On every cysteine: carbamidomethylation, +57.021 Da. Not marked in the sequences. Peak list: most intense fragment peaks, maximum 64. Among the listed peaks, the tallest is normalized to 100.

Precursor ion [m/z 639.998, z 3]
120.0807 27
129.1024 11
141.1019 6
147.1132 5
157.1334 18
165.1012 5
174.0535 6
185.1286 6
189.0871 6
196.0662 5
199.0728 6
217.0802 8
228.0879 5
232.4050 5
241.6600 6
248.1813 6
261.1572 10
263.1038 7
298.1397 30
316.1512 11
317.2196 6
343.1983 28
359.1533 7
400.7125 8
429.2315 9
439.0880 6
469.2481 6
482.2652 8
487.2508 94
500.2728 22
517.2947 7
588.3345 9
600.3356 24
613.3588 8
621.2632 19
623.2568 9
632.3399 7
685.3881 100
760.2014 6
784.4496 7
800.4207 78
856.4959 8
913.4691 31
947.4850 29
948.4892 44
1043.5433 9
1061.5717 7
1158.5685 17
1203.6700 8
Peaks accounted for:
120.0807 imm F
129.1024 y1-H2O+
147.1132 y1+
157.1334 internal IA-CO
185.1286 internal IA
189.0871 a2+
199.0728 b2-H2O+
217.0802 b2+
263.1038 internal FD
298.1397 b3-H2O+
316.1512 b3+
317.2196 y3+
343.1983 y7++
400.7125 y8++
429.2315 b4+
482.2652 b5-H2O+
500.2728 b5+
517.2947 y5+
588.3345 y6+
613.3588 b6+
685.3881 y7+
800.4207 y8+
1043.5433 y11+
1158.5685 y12+
First choice: DTVIAIFDSGVDPAAEGLK
Estimated confidence: near certain
PTMs: none
Formula: C85H136N20O30
Share of listed intensity explained: 55%
Bonds covered: 13 of 18
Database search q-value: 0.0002
Source protein: Tripeptidyl-peptidase 2 (LOC113501996, A0A7E5WG84)
Taxon: Trichoplusia ni
Observed mass: 1916.972 Da

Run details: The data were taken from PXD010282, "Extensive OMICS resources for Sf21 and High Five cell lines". The study's record names Spodoptera frugiperda and Trichoplusia ni. Recorded for this sample: strain: High Five; material: cells; extract: tryptic peptides, high pH reversed-phase prefractionated; method: MaxQuant Andromeda peak list, HCD FTMS. Proteins were cut into peptides with trypsin. These are deconvoluted peaks, so an ion of higher charge, the precursor included, can appear at its 1+ m/z.